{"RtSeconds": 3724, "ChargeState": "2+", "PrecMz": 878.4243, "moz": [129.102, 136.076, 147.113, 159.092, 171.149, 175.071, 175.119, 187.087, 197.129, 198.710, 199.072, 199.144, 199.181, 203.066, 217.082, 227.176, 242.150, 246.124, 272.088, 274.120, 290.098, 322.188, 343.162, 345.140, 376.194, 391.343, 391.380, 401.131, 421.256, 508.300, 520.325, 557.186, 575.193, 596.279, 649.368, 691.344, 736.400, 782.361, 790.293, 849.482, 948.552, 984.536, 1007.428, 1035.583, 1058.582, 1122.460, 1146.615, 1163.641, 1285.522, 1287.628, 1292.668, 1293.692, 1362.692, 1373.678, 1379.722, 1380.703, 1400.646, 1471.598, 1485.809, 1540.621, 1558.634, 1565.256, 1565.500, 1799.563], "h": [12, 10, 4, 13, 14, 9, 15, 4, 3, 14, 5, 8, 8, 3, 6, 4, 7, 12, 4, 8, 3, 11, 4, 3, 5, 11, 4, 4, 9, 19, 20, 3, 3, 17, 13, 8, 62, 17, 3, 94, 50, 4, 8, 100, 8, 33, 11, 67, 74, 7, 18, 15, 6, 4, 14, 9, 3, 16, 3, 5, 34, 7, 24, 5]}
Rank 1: SSSDSEQSVLSEVVFR (probable)
Modified residues: none
Calculated mass: 1754.8323 Da
Error: +1.0 ppm
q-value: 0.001
Fragment annotation:
171.15: internal VV-CO
175.07: b2
175.12: y1
199.07: internal SE-H2O
199.14: internal VV
203.07: internal SD
217.08: internal SE
272.09: internal SSD-H2O
290.10: internal SSD
322.19: y2
345.14: internal SEQ
421.26: y3
520.33: y4
575.19: b6-H2O
649.37: y5
736.40: y6
790.29: b8-H2O
849.48: y7
948.55: y8
1035.58: y9
1146.62: y10-NH3
1163.64: y10
1362.69: y12-NH3
1379.72: y12

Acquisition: The sample: organism: Treponema phagedenis; material: cell pellet. The protease here was trypsin. Spectra from Q Exactive.